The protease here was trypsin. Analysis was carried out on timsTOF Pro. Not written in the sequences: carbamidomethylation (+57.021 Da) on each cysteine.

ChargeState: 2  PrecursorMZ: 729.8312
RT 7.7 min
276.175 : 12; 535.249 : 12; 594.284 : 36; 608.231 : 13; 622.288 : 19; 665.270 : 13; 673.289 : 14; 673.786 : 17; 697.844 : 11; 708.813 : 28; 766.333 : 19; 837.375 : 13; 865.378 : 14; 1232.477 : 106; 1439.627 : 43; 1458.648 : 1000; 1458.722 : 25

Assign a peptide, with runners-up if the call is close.
IIDHDGDASMEQK
Confidence: 0.99
Next best: -

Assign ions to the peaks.
y(4) (535.249), b(5) (594.284), y(11)-17(2+) (608.231), y(5) (622.288), y(12)(2+) (673.289), y(12)(2+)+i (673.786), b(7) (766.333), b(8) (837.375), y(8) (865.378), y(11) (1232.477), precursor (1458.648)

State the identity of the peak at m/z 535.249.
The identity of the m/z 535.249 peak is y(4): the last 4 residues (MEQK), charge 1+.

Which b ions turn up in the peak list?
b5, b7 and b8.

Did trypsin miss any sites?
None were missed.